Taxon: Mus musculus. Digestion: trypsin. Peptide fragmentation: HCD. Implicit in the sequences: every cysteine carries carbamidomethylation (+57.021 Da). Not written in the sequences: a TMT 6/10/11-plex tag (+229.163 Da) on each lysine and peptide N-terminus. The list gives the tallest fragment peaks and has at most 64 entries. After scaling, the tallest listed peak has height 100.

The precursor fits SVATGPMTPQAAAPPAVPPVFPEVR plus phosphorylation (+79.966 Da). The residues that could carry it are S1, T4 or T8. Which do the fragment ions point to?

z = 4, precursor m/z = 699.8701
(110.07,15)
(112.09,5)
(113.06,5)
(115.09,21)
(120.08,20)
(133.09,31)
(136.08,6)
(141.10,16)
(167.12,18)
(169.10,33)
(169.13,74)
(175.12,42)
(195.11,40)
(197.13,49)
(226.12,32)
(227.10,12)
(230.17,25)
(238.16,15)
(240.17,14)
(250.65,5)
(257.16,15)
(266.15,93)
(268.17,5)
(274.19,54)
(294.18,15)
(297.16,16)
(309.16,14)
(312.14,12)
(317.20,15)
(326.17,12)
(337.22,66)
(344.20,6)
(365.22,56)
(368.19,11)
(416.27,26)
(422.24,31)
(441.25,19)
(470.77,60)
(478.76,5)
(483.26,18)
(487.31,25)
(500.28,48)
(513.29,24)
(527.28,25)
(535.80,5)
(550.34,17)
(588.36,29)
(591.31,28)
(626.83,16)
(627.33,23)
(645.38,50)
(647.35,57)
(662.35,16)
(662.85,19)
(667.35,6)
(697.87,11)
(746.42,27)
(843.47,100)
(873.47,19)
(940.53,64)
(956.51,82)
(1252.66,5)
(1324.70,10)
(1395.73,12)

So it is T8: SVATGPMT[+79.9663]PQAAAPPAVPPVFPEVR. On the basis of b4 at 588.36, b5 at 645.38 and b7 at 873.47, the site that fits is T8, not T4. For b2 at 416.27, b4 at 588.36 and b5 at 645.38, T8 gives a match and placement on S1 gives none.

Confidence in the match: very high
Fragment matches: [(843.47, "y7"), (266.15, "APP internal"), (956.51, "b8-H3PO4"), (169.13, "VP-CO internal"), (940.53, "y8"), (470.77, "y8 2+"), (647.35, "y5"), (365.22, "PPAV internal"), (274.19, "y2"), (645.38, "b5"), (197.13, "VP internal"), (500.28, "y4"), (175.12, "y1"), (195.11, "PP internal"), (169.10, "AP internal"), (226.12, "PQ internal"), (422.24, "y7 2+"), (588.36, "b4"), (746.42, "y6"), (416.27, "b2"), (487.31, "b3"), (230.17, "cleaved tag"), (120.08, "imm(F)"), (441.25, "PPVF internal"), (873.47, "b7"), (483.26, "y4-NH3"), (167.12, "PP-CO internal"), (141.10, "AP-CO internal"), (297.16, "PQA internal"), (294.18, "VPP internal"), (257.16, "y2-NH3"), (317.20, "b1"), (227.10, "PE internal"), (326.17, "PEV internal"), (368.19, "PQAA internal"), (344.20, "PVF internal"), (667.35, "PPVFPE internal"), (1252.66, "b11-H3PO4"), (250.65, "y4 2+"), (112.09, "imm(R-NH3)"), (268.17, "PAV internal")]